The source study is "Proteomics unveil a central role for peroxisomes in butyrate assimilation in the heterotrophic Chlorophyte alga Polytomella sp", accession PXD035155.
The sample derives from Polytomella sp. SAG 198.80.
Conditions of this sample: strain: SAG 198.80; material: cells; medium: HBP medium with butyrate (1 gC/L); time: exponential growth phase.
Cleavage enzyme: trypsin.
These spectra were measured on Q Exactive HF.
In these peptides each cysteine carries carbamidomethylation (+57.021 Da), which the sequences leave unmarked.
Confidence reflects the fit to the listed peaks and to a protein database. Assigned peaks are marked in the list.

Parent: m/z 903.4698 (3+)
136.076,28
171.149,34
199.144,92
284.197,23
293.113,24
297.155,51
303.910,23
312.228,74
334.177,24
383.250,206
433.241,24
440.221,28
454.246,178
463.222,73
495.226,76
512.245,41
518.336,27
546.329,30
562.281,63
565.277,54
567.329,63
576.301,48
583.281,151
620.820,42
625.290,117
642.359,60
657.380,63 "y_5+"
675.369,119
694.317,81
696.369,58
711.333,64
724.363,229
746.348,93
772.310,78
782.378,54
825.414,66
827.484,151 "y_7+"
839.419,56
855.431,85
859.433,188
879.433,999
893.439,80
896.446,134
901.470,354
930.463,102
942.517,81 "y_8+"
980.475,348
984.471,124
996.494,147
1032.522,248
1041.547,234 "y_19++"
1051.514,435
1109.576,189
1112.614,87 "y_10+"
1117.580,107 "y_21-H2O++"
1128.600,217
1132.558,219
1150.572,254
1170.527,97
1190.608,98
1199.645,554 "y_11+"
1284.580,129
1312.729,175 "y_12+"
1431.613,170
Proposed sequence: GAAEGAGLGNNFLSHISAVDGIFHVVR
Estimated probability: 0.90
Formula: C120H186N36O36; Monoisotopic mass: 2707.3830 Da; Precursor mass error: +1.7 ppm; Share of listed intensity explained: 17%; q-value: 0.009; Neutral mass: 2707.388 Da; Order not shown by the fragments: G1-L8, G9-H15, A18-V19, G21-I22, F23-R27